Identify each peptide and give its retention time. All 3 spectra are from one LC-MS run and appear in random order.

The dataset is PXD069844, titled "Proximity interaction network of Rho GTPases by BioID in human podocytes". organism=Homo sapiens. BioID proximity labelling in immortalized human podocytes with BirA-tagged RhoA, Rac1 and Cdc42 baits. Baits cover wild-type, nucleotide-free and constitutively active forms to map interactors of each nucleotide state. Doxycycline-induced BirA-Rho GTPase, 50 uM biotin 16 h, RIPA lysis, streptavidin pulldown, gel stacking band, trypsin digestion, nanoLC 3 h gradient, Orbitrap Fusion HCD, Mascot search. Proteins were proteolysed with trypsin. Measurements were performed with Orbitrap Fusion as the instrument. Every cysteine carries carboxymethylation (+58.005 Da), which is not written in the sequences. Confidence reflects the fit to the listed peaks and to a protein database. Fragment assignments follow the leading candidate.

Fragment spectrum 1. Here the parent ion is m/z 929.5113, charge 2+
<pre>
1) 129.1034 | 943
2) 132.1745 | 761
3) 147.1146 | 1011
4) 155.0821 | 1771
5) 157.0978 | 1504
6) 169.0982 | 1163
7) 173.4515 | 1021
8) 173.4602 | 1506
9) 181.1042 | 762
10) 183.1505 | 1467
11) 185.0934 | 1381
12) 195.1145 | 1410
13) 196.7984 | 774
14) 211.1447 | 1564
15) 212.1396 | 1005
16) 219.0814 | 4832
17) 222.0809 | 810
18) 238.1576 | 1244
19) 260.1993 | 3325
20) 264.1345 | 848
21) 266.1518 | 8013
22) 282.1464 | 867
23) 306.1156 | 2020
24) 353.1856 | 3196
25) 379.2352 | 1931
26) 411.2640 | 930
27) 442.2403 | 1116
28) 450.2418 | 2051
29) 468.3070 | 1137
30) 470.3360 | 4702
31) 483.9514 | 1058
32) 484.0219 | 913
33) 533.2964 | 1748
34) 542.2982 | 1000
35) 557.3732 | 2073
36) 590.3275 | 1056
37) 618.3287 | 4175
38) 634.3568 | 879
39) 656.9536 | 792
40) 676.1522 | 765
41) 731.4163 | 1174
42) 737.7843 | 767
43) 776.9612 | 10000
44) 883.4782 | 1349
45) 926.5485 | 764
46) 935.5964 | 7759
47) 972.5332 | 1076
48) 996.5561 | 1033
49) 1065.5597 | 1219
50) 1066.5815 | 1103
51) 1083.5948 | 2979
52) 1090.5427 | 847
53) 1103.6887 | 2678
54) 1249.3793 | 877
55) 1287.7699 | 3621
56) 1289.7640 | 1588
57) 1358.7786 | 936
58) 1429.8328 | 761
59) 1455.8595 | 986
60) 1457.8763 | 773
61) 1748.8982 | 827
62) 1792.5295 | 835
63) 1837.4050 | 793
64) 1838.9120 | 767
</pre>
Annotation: 147.11 y1 +K, 260.20 y2 +I, 470.34 y4 +PI, 557.37 y5 +S, 935.60 y9, 468.31 y9++, 1103.69 y11 +PA, 1287.77 y13 +PS, 1455.86 y15 +PA, 776.96 y16++ +P, 219.08 b2 +M[+15.9949]A, 306.12 b3 +S, 129.10 y1-H2O, 155.08 b2-CH4SO, 264.13 int SPP-H2O, 266.15 int PPA, 282.15 int SPP, 353.19 int ASPP, 379.24 int PPAI, 411.26 int ISPI
Putative peptide: M[+15.9949]ASPPAPSPAPPAISPIIK (0.99)
RT: 114.0 min

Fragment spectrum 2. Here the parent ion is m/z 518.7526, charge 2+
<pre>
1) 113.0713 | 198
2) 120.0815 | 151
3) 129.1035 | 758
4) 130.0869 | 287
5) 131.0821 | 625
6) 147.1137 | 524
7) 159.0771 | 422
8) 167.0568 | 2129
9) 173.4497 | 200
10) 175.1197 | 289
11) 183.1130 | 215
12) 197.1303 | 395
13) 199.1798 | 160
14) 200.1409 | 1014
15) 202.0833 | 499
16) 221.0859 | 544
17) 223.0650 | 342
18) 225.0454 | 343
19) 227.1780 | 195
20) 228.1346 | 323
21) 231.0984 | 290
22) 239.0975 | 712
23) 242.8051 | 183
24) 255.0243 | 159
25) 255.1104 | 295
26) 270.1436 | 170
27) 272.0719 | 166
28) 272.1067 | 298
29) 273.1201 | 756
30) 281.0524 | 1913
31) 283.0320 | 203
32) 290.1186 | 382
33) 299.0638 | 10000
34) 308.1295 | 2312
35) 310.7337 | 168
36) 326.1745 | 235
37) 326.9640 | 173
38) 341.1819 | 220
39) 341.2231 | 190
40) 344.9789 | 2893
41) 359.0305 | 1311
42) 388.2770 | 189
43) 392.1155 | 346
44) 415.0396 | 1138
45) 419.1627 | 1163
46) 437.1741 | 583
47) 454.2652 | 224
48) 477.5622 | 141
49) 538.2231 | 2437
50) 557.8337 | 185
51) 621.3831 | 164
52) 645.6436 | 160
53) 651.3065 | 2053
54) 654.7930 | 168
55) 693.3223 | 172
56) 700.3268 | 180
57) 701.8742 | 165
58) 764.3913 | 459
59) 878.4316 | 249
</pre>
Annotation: 147.11 y1 +K, 308.13 y2 +C, 437.17 y3 +E, 538.22 y4 +T, 651.31 y5 +I, 764.39 y6 +I, 878.43 y7 +N, 159.08 b2 +AS, 273.12 b3 +N, 129.10 y1-H2O, 130.09 y1-NH3, 290.12 y2-H2O, 419.16 y3-H2O, 255.11 b3-H2O, 131.08 a2, 341.22 int NII, 392.12 int TEC
Putative peptide: ASNIITECK (0.99)
RT: 67.7 min

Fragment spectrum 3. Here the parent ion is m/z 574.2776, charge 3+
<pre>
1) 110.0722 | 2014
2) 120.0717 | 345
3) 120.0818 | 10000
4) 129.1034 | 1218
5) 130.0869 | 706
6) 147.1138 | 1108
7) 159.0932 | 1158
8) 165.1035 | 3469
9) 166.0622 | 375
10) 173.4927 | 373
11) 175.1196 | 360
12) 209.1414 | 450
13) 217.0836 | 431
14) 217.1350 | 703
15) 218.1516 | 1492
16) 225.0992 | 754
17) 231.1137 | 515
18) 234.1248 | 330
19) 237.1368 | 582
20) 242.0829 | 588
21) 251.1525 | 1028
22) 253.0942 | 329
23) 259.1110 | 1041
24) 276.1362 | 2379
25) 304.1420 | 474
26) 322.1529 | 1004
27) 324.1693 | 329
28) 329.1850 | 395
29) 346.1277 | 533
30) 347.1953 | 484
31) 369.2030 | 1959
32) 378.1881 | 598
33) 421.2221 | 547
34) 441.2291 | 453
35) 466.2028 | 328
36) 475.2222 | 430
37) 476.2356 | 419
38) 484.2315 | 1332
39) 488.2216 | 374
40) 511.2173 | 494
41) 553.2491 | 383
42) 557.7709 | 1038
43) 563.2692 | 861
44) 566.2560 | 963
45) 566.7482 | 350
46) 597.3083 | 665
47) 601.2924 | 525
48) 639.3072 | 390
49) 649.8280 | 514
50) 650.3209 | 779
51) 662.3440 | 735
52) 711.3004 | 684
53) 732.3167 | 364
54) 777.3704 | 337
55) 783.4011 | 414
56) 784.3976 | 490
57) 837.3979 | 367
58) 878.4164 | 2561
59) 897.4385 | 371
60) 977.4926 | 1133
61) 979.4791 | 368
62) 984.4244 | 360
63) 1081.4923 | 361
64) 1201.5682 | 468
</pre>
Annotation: 147.11 y1 +K, 218.15 y2 +A, 347.20 y3 +E, 476.24 y4 +E, 563.27 y5 +S, 662.34 y6 +V, 777.37 y7 +D, 878.42 y8 +T, 977.49 y9 +V, 557.77 y10++ +H, 1201.57 y11 +S, 601.29 y11++, 649.83 y12++ +P, 276.14 b2 +FQ, 129.10 y1-H2O, 130.09 y1-NH3, 329.19 y3-H2O, 259.11 b2-NH3, 209.14 int HV-CO, 217.08 int TD, 225.10 int SH, 237.14 int HV, 304.14 int PSH-H2O, 322.15 int PSH, 324.17 int SHV, 346.13 int SEE, 421.22 int PSHV, 110.07 imm. H, 120.08 imm. F
Putative peptide: FQFPSHVTDVSEEAK (0.99)
RT: 100.5 min